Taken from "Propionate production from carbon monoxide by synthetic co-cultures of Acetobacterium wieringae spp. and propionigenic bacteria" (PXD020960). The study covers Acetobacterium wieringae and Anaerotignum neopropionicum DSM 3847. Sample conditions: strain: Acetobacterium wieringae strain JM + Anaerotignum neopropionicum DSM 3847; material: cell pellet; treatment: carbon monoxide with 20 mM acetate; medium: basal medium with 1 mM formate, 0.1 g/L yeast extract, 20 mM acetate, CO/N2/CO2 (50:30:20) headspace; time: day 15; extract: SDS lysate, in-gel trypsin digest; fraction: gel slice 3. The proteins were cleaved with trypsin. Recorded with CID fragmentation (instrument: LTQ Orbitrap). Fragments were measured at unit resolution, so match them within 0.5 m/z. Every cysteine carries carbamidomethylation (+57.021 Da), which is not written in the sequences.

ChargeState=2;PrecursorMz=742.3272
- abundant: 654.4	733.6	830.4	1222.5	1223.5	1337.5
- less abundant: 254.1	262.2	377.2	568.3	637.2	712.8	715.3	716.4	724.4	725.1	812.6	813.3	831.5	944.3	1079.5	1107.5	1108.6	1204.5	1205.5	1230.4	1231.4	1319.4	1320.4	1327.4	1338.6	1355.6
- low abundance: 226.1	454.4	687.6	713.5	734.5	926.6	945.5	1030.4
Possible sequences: {"RPAENFDNYDDK": 0.99}
Modified residues: none; Molecular formula: C63H90N18O24; Precursor error: +1.6 ppm; Backbone bonds with an ion: 9 of 11; Taxon: Anaerotignum neopropionicum; Stretches of unproven order: R1-P2, A3-E4
Peak identities: 733.6: precursor-H2O^2 | 1222.5: b10 | 830.4: b7 | 654.4: y5 | 1337.5: b11 | 1223.5: b10 isotope | 262.2: y2 | 831.5: b7 isotope | 1107.5: b9 | 944.3: b8 | 1338.6: b11 isotope | 1205.5: b10-NH3 | 1204.5: b10-H2O | 715.3: b6 | 1230.4: y10 | 1079.5: a9 | 637.2: y5-NH3 | 1319.4: b11-H2O | 813.3: b7-NH3 | 1320.4: b11-H2O isotope | 1231.4: y10 isotope | 1108.6: b9 isotope | 377.2: y3 | 716.4: b6 isotope | 254.1: b2 | 568.3: b5 | 1030.4: y8 | 226.1: a2 | 945.5: b8 isotope